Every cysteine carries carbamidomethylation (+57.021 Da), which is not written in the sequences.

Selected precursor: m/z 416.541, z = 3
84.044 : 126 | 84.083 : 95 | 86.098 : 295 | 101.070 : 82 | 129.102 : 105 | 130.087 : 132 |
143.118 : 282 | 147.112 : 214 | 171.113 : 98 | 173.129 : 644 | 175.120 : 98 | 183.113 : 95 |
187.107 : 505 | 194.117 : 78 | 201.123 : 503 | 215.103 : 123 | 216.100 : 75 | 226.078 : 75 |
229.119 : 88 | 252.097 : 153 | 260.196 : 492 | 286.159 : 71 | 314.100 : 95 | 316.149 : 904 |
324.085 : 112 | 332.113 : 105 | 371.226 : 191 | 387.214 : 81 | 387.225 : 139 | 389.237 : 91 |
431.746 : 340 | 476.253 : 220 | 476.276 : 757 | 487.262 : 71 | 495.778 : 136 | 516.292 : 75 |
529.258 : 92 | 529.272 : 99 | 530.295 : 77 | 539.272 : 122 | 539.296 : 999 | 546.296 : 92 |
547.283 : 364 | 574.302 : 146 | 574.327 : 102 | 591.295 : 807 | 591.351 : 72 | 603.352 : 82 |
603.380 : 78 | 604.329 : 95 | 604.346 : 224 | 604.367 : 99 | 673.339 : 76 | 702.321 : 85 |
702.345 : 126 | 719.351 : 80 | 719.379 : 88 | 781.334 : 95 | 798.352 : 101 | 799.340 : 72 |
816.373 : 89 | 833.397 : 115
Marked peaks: 147.112 y1 +K | 260.196 y2 +L | 389.237 y3 +E | 476.276 y4 +S | 591.295 y5 +D | 719.351 y6 +Q | 833.397 y7 +N | 201.123 b2 +SL | 316.149 b3 +D | 529.258 b5 +VN | 129.102 y1-H2O | 130.087 y1-NH3 | 371.226 y3-H2O | 702.321 y6-NH3 | 816.373 y7-NH3 | 183.113 b2-H2O | 173.129 a2 | 187.107 int DV-CO | 215.103 int DV | 229.119 int LD | 84.044 imm. E-H2O | 86.098 imm. L/I | 101.070 imm. Q
ID: SLDVNQDSELK
Confidence: 0.99
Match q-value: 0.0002
Residues the ladder does not order: S1-L2

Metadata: Source species: Homo sapiens. The protease here was trypsin. MS/MS acquired on TripleTOF 5600.